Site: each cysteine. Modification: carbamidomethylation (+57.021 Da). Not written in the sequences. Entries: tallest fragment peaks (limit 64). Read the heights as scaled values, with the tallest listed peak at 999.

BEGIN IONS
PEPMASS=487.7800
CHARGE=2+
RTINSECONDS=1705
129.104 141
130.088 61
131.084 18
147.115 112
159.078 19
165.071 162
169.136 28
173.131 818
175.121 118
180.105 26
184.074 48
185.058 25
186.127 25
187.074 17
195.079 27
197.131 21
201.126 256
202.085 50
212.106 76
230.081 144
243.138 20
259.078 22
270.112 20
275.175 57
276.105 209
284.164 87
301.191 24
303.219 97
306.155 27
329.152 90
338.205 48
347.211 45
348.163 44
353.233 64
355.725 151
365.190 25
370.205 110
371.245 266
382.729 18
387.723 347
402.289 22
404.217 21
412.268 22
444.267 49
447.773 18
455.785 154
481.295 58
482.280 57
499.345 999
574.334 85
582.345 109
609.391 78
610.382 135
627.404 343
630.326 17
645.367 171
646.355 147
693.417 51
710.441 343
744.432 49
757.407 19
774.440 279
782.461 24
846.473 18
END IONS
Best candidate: SLM(ox)QPVRK
How sure: very strong, 99%
Modified residues: oxidation on M3
Intensity explained: 67%
Source protein: Vacuolar protein sorting-associated protein 4A (VPS4A, Q9UN37)
Protein's organism: Homo sapiens
Order not shown by the fragments: none
Ions assigned: 499.345 y(4)+; 173.131 a(2)+; 387.723 y(6)++; 627.404 y(5)+; 710.441 y(6)-CH4SO+; 774.440 y(6)+; 201.126 b(2)+; 276.105 int. M(ox)Q; 455.785 p-CH4SO++; 355.725 y(6)-CH4SO++; 129.104 y(1)-H2O+; 610.382 y(5)-NH3+; 147.115 y(1)+; 303.219 y(2)+; 284.164 b(3)-CH4SO+; 353.233 int. PVR; 130.088 y(1)-NH3+; 481.295 int. QPVR; 444.267 y(7)++; 348.163 b(3)+; 169.136 int. PV-CO; 412.268 y(7)-CH4SO++; 402.289 y(3)+; 197.131 int. PV; 757.407 y(6)-NH3+

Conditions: Sample species: Homo sapiens. Note that fragmentation was by HCD.